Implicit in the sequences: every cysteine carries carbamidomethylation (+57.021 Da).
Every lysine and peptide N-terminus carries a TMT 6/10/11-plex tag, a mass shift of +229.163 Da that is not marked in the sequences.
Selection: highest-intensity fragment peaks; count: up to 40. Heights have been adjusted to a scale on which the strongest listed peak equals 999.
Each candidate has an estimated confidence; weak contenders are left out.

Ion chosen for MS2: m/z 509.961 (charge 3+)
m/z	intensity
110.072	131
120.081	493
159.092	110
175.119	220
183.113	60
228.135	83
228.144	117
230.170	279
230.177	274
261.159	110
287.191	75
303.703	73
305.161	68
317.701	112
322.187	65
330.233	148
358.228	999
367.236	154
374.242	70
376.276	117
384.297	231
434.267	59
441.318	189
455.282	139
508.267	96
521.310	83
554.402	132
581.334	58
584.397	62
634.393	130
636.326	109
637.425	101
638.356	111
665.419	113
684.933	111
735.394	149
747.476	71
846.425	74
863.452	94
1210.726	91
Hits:
#1 GAPPLQVQWFR [0.99]
Modifications: only the fixed ones
Elemental formula: C70[13C]4H111N18[15N]O16
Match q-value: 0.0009
From protein: Palladin (PALLD, Q8WX93)
Protein positions: 466-476
Taxon: Homo sapiens
Measured neutral mass: 1526.861 Da
Order taken from the database: P4-L5
What each peak is: 120.081: immonium F, 159.092: immonium W, 175.119: y1, 228.135: int. QV, 230.170: tag ion, 287.191: b1, 305.161: y2-NH3, 322.187: y2, 330.233: a2, 358.228: b2, 455.282: b3, 508.267: y3, 636.326: y4, 637.425: a5, 665.419: b5, 735.394: y5, 846.425: y6-NH3, 863.452: y6

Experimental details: Source organism: Homo sapiens. Human cells were infected with SARS-CoV-2 and their proteome and translatome were profiled at 2, 6, 10 and 24 hours after infection. Samples were multiplexed with TMT labelling, with a bridge channel of control sample, and the pooled multiplex was fractionated by high-pH reversed-phase chromatography. The proteins were cleaved with trypsin. Spectra were acquired by HCD fragmentation; the instrument was Q Exactive HF.